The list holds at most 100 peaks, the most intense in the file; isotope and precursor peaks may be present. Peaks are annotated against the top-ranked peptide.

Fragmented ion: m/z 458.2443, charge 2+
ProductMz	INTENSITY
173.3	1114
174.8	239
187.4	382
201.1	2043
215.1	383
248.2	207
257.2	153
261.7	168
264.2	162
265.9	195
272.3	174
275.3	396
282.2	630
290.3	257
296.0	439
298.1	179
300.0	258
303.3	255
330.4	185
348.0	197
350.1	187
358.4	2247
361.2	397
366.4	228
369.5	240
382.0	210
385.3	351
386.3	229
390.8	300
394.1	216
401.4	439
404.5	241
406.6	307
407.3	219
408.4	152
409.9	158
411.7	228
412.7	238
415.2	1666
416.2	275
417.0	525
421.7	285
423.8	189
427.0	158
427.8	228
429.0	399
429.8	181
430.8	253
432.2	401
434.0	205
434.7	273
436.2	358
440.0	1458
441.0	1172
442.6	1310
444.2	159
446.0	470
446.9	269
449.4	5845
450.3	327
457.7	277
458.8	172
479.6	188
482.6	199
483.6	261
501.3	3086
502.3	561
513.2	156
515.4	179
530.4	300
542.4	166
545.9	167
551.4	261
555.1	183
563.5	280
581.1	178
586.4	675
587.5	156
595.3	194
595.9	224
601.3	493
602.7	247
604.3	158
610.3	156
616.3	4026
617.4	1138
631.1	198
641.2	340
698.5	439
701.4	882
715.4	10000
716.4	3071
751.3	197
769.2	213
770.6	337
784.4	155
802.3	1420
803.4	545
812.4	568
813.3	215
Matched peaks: 275.3 y2 +QK, 501.3 y4 +PE, 616.3 y5 +D, 715.4 y6 +V, 358.4 y6++, 802.3 y7 +S, 201.1 b2 +LS, 415.2 b4 +VD, 282.2 b3-H2O, 173.3 a2, 449.4 prec-H2O++, 416.2 b4 isotope, 502.3 y4 isotope, 617.4 y5 isotope, 716.4 y6 isotope, 803.4 y7 isotope
Candidates, best first: {"LSVDPEQK": 0.99}
Mods: none
Chemical formula: C39H66N10O15
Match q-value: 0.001
Protein match: Lipophosphoglycan biosynthetic protein, putative (Tb03.28C22.1060, Q57W94)
Neutral mass: 914.474 Da

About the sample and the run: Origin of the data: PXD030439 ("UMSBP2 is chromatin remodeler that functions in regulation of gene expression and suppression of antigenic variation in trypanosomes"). The sample was prepared from Trypanosoma brucei. The sample: material: cell lysate; treatment: affinity pull-down with TbUMSBP2 bait; extract: high-salt eluate, SDS-PAGE gel band, tryptic digest. Digestion protease: trypsin. Acquisition details: instrument LTQ Orbitrap, fragmentation CID. Fragments were measured at unit resolution, so match them within 0.5 m/z.